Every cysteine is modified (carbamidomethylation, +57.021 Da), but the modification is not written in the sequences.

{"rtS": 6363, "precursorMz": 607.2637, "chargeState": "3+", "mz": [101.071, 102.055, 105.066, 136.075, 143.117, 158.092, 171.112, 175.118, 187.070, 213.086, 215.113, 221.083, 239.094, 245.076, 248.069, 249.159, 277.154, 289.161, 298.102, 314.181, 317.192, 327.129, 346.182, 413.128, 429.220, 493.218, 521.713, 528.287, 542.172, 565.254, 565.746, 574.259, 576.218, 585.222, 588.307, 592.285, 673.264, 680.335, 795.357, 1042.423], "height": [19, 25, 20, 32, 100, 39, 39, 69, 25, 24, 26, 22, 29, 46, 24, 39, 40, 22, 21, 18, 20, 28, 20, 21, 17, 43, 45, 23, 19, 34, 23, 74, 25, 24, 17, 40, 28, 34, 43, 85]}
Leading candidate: EGEDELPDNTQVM(ox)GNR
Estimated confidence: good, 90%
Modified residues: oxidation on M13 | Precursor neutral mass: 1818.769 Da
Fragment matches:
Imm-Q 101.071
a1 102.055
y1-NH3 158.092
y1 175.118
b2 187.070
y2 289.161
b3-H2O 298.102
int(PDN) 327.129
y3 346.182
b4-H2O 413.128
y4-CH4SO 429.220
y4 493.218
y5-CH4SO 528.287
b5-H2O 542.172
y10-H2O^2 565.254
y10-NH3^2 565.746
y10^2 574.259
y5 592.285
b6 673.264

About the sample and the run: The sample was sourced from Brugia malayi. Sample details: material: whole worms; time: adult male; treatment: PNGase F deglycosylation in 18O water; extract: total tryptic peptides (no enrichment). Protease used: trypsin. Analysis was carried out on Q Exactive.